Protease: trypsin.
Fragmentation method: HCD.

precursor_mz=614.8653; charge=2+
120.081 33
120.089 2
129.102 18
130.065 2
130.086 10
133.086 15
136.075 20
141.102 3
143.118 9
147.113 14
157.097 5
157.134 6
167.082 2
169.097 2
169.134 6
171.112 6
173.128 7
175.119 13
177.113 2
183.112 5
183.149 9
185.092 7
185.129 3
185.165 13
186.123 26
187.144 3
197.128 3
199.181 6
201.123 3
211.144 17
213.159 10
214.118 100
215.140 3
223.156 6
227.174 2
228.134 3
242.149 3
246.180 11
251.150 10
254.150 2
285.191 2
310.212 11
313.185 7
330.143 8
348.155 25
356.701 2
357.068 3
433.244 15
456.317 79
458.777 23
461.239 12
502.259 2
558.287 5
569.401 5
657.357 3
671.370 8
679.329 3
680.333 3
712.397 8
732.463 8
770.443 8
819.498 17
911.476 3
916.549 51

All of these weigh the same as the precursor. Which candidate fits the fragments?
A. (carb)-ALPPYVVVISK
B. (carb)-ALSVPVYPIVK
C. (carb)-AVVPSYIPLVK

Choose C, (carb)-AVVPSYIPLVK.

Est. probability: 99%
Fragment ions:
m/z 147.113: y1
m/z 246.180: y2
m/z 456.317: y4
m/z 569.401: y5
m/z 732.463: y6
m/z 819.498: y7
m/z 916.549: y8
m/z 458.777: y8++
m/z 214.118: b2
m/z 313.185: b3
m/z 129.102: y1-H2O
m/z 130.086: y1-NH3
m/z 186.123: a2
m/z 285.191: a3
m/z 157.097: internal PS-CO
m/z 167.082: internal PS-H2O
m/z 169.134: internal VP-CO
m/z 183.149: internal IP-CO
m/z 185.092: internal PS
m/z 185.165: internal LV-CO
m/z 197.128: internal VP
m/z 211.144: internal IP
m/z 213.159: internal LV
m/z 310.212: internal PLV
m/z 330.143: internal PSY-H2O
m/z 348.155: internal PSY
m/z 461.239: internal PSYI
m/z 558.287: internal PSYIP
m/z 671.370: internal PSYIPL
m/z 136.075: immonium Y